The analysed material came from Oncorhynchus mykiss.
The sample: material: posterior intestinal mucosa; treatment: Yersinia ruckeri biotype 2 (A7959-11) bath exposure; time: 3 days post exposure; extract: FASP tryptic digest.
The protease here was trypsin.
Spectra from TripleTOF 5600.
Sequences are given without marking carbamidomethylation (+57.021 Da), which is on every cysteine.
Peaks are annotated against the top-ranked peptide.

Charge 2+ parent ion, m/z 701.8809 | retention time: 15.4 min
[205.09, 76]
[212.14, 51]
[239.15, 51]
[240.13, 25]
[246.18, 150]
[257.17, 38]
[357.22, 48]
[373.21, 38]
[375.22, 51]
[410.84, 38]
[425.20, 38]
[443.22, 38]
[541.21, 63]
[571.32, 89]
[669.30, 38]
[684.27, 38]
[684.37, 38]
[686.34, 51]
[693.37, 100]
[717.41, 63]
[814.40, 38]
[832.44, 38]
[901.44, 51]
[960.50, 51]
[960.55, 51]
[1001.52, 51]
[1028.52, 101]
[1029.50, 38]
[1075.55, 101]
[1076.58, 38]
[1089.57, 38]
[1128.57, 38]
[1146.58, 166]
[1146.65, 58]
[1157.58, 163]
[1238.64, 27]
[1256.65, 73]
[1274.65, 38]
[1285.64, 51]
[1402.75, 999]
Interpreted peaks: 246.18 y2 +VK, 375.22 y3 +E, 717.41 y6 +QTI, 832.44 y7 +D, 960.55 y8 +K, 1075.55 y9 +D, 1146.58 y10 +A, 1274.65 y11 +Q, 443.22 b4, 571.32 b5 +K, 686.34 b6 +D, 814.40 b7 +Q, 1028.52 b9 +TI, 1157.58 b10 +E, 1256.65 b11 +V, 1128.57 y10-H2O, 239.15 b2-H2O, 240.13 b2-NH3, 1238.64 b11-H2O, 693.37 p-NH3^2, 1402.75 p
Candidates, best first:
#1 KQADKDQTIEVK, 99%
Modifications: none
Chemical formula: C59H103N17O22
Monoisotopic mass: 1401.7464 Da
Mass error: +0.6 ppm
Explained intensity: 74%
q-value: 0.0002
Order not shown by the fragments: T8-I9